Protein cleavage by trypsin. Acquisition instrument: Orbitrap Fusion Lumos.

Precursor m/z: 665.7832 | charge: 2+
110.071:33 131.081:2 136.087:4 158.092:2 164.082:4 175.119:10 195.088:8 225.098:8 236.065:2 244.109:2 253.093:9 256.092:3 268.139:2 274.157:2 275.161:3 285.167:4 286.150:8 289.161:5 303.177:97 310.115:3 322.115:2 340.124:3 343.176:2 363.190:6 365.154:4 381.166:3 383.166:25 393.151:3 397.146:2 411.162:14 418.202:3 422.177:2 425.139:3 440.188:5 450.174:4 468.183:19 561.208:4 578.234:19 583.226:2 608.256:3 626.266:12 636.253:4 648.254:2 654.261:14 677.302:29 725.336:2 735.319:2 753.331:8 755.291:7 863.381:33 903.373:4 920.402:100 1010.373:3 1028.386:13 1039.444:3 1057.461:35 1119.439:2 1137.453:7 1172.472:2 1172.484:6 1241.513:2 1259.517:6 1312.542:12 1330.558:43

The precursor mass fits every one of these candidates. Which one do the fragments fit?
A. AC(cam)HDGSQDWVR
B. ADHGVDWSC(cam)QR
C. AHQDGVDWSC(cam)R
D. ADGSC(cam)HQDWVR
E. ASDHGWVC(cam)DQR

Answer: E

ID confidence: confident
Annotated peaks: 110.071: immonium H | 131.081: a2 | 158.092: y1-NH3 | 175.119: y1 | 195.088: int(HG) | 225.098: int(DH-CO) | 244.109: int(GW) | 253.093: int(DH) | 256.092: b3-H2O | 285.167: y2-H2O | 286.150: y2-NH3 | 303.177: y2 | 310.115: int(DHG) | 322.115: int(SDH-H2O) | 340.124: int(SDH) | 343.176: int(GWV) | 381.166: int(HGW) | 383.166: a4 | 393.151: b4-H2O | 397.146: int(SDHG) | 411.162: b4 | 418.202: y3 | 440.188: a5 | 450.174: b5-H2O | 468.183: b5 | 561.208: y4-NH3 | 578.234: y4 | 626.266: a6 | 636.253: b6-H2O | 654.261: b6 | 677.302: y5 | 725.336: a7 | 735.319: b7-H2O | 753.331: b7 | 863.381: y6 | 903.373: y7-NH3 | 920.402: y7 | 1010.373: b9-H2O | 1028.386: b9 | 1039.444: y8-H2O | 1057.461: y8 | 1172.484: y9 | 1241.513: y10-H2O | 1259.517: y10 | 1330.558: parent